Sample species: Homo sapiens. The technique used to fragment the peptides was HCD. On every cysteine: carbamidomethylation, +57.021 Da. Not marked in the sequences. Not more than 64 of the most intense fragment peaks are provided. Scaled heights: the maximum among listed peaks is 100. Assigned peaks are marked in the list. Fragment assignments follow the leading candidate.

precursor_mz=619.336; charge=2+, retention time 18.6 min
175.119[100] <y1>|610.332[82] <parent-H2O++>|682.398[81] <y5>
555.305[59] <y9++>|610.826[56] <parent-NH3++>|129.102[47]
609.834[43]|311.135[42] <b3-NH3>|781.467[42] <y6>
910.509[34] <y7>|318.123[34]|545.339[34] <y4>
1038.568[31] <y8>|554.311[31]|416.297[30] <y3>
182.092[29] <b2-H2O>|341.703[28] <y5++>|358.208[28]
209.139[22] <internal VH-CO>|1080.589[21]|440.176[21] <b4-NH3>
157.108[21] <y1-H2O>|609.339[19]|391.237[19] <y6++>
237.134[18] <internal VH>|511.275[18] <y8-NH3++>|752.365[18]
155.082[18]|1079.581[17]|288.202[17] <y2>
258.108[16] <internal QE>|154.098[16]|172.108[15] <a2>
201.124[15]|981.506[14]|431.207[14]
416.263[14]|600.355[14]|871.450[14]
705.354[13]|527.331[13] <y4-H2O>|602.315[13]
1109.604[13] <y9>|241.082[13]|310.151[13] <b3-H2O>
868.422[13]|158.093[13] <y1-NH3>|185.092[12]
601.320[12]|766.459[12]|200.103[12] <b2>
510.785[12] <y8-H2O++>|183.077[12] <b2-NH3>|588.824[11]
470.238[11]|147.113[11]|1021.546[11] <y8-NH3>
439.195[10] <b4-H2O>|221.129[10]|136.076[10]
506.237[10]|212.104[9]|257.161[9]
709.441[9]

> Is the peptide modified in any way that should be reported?
No, nothing to report.

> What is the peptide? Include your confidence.
QAQEVHEKLR
Estimated confidence: high, 99%